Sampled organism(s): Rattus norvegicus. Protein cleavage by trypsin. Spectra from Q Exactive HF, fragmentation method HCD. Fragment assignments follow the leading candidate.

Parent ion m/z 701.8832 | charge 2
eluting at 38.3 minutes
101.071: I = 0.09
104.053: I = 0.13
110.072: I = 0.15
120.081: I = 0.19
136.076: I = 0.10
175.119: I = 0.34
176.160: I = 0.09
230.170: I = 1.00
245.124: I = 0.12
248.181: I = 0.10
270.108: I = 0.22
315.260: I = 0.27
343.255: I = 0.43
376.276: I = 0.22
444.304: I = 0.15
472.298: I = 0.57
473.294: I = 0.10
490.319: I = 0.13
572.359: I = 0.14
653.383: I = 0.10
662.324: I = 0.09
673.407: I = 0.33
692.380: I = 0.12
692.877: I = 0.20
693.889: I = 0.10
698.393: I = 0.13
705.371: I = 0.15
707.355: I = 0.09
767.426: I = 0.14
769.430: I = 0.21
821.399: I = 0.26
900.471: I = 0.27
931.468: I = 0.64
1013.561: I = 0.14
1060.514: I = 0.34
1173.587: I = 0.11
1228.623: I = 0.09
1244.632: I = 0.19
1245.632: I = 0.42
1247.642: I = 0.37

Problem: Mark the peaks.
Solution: 175.119 y1; 705.371 y6; 931.468 y8; 1060.514 y9; 343.255 b1; 472.298 b2; 698.393 b4; 769.430 b5; 900.471 b6; 1013.561 b7; 245.124 y2-NH3; 315.260 a1; 444.304 a2; 692.877 precursor-H2O^2+; 101.071 immonium Q; 104.053 immonium M; 230.170 tag ion

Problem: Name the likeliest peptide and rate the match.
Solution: (tmt)-IEPEAMLQSR
Estimated probability: 0.99
Looks chimeric with: (tmt)-YANENPGDFVNYNK(tmt)/3 at m/z 701.69, with 376.276 y1; 490.319 y2; 653.383 y3; 707.355 b4; 767.426 y4; 821.399 b5